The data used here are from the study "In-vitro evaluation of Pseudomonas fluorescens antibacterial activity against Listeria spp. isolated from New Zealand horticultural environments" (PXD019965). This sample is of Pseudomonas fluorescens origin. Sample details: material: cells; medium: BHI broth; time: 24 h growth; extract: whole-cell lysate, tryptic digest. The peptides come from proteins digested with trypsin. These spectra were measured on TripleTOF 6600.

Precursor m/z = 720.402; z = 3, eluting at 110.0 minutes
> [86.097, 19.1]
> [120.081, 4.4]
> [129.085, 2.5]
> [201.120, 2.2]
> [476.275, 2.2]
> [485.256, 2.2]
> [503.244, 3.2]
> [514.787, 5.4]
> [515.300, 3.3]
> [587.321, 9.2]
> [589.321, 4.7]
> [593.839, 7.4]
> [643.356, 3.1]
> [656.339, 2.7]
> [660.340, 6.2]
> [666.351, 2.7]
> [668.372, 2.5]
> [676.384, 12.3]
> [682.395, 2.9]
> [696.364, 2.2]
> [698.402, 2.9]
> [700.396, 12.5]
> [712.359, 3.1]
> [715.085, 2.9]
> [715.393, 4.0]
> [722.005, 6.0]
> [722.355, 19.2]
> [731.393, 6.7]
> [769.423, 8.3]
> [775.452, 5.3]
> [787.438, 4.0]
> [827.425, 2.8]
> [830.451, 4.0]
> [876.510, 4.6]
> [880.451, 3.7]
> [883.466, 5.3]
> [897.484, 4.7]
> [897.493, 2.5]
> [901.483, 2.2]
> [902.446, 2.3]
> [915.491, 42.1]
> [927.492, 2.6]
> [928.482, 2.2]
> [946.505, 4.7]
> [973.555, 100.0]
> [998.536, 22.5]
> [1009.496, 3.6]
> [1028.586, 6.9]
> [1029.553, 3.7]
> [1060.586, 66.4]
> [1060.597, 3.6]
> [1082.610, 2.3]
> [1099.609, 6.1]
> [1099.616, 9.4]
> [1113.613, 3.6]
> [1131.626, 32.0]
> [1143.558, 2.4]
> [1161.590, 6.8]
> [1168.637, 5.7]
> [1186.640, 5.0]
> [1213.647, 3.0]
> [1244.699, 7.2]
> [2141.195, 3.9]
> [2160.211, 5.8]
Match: TPAVAFLSQLASPTVSILSEK - secure
Modified residues: none
Elemental formula: C98H163N23O31
Monoisotopic mass: 2158.1885 Da
Matched intensity: 66%
Backbone bonds with an ion: 11 of 20
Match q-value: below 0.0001
Measured neutral mass: 2158.184 Da
Residues whose order the peaks leave open: T1-F6, S16-I17, L18-K21
Assigned peaks: 86.097: imm. L/I, 120.081: imm. F, 476.275: y_4+, 587.321: b_6+, 676.384: y_6+, 682.395: b_7-H2O+, 700.396: b_7+, 769.423: b_8-H2O+, 775.452: y_7+, 787.438: b_8+, 876.510: y_8+, 897.484: b_9-H2O+, 915.491: b_9+, 973.555: y_9+, 1028.586: b_10+, 1060.586: y_10+, 1099.616: b_11+, 1113.613: y_11-H2O+, 1131.626: y_11+, 1168.637: b_12-H2O+, 1186.640: b_12+, 1244.699: y_12+